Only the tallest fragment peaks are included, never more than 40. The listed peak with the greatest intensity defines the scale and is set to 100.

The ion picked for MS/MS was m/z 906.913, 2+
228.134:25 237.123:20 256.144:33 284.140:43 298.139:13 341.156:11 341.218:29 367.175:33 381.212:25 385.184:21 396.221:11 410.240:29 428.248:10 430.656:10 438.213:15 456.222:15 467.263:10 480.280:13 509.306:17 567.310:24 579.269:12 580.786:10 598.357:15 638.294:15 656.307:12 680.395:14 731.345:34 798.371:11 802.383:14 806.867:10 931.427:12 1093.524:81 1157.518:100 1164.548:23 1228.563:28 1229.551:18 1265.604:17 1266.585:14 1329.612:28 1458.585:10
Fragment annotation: y7 731.345, y8 802.383, y9 931.427, y11 1157.518, y11 2+ 579.269, y12 1228.563, y13 1329.612, y15 2+ 806.867, b3 298.139, b6 656.307, b12 1266.585, y11-CH4SO 1093.524, y13-CH4SO 1265.604, y15-NH3 2+ 798.371, b6-H2O 638.294, int(PWT-H2O) 367.175, int(PWT) 385.184, int(PWTA) 456.222
Ranking:
1. AEPWTAPEEAPSPM[Oxidation]AGR | 0.99
Modifications: oxidation on M14
Theoretical neutral mass: 1811.8148 Da
Intensity explained: 53%
Bond coverage: 9 of 16
Residues whose order the peaks leave open: A1-E2, P7-E8, P11-S12, P13-R17

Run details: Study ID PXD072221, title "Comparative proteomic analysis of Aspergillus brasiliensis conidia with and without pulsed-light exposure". This sample is of Aspergillus brasiliensis CBS 101740 origin. Sample details: strain: CBS 101740; material: conidia; treatment: pulsed light; dose: 1.24 J/cm2. Proteins were proteolysed with trypsin. These spectra were measured on Q Exactive HF.